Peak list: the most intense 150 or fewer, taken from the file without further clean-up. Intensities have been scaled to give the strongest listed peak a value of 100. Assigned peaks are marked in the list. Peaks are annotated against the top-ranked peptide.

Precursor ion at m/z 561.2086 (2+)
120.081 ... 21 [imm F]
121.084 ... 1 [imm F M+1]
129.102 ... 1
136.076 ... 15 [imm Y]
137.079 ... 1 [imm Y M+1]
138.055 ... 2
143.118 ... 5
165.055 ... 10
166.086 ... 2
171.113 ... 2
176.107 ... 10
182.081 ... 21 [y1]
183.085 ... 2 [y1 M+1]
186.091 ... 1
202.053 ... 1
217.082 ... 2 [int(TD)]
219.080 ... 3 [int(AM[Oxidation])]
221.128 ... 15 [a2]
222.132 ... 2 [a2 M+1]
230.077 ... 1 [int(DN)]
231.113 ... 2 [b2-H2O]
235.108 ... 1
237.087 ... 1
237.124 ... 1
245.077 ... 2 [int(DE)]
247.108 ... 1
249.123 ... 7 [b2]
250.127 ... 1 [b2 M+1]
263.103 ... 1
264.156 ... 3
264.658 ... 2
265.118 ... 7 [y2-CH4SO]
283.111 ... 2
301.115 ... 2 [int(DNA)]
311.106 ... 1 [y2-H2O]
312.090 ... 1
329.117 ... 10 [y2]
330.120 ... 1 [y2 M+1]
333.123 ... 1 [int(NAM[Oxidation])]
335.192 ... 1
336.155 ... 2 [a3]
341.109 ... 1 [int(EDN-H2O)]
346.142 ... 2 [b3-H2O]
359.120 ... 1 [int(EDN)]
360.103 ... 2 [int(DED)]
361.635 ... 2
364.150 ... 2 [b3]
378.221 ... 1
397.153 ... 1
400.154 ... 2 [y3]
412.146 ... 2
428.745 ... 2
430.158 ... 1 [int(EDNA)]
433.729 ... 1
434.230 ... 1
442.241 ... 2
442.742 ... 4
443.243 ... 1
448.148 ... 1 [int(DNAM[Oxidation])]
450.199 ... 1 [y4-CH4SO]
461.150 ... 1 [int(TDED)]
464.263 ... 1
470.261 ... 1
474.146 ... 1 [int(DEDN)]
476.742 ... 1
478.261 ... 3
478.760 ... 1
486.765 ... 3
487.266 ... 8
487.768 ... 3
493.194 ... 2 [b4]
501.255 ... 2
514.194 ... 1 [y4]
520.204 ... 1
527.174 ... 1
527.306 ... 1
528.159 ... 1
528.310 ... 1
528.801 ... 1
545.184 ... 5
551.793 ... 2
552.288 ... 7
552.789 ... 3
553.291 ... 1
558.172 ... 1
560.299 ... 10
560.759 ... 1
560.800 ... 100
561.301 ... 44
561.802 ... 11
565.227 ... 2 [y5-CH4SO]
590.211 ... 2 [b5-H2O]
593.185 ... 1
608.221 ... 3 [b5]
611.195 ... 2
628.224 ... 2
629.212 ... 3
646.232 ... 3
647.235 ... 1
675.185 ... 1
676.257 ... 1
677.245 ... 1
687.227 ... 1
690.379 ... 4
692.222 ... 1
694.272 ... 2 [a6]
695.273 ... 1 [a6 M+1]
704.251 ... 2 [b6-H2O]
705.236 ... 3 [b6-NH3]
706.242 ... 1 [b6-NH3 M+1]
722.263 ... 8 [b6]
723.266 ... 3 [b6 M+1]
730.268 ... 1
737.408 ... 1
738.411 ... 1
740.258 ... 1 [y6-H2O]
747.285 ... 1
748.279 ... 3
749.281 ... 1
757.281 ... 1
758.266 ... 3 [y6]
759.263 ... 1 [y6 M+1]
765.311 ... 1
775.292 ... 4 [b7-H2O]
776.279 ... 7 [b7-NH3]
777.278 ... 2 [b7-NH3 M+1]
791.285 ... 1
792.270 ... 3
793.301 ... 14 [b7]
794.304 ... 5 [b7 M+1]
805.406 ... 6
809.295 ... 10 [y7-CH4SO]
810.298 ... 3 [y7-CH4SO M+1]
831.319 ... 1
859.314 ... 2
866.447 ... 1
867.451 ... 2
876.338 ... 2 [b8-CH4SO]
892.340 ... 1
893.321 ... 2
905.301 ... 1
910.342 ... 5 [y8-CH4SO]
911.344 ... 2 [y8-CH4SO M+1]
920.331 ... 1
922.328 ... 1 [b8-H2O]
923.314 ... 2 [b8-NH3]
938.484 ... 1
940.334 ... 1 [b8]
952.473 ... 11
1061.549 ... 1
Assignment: FTDEDNAM[Oxidation]Y (confident, 99%)
Mods: oxidation on M8
Monoisotopic mass: 1120.4019 Da
Precursor mass error: +0.7 ppm
Explained intensity: 40%
Cleavages seen: 7 of 8
From protein: Serum paraoxonase/arylesterase 1 (PON1, P27169)
Protein positions: 120-128
Residues whose order the peaks leave open: F1-T2

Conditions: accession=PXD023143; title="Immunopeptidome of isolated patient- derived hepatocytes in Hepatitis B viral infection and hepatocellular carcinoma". Sample origin: Homo sapiens. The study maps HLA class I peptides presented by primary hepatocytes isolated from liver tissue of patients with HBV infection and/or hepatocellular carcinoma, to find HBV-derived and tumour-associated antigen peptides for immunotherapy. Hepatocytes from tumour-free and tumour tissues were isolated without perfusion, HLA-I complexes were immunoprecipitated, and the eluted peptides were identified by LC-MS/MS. Sample conditions: extract: HLA-I bound peptides (immunoprecipitation). Data were acquired on peptides that had not been treated with a protease. Instrument: Orbitrap Fusion Lumos; fragmentation: HCD.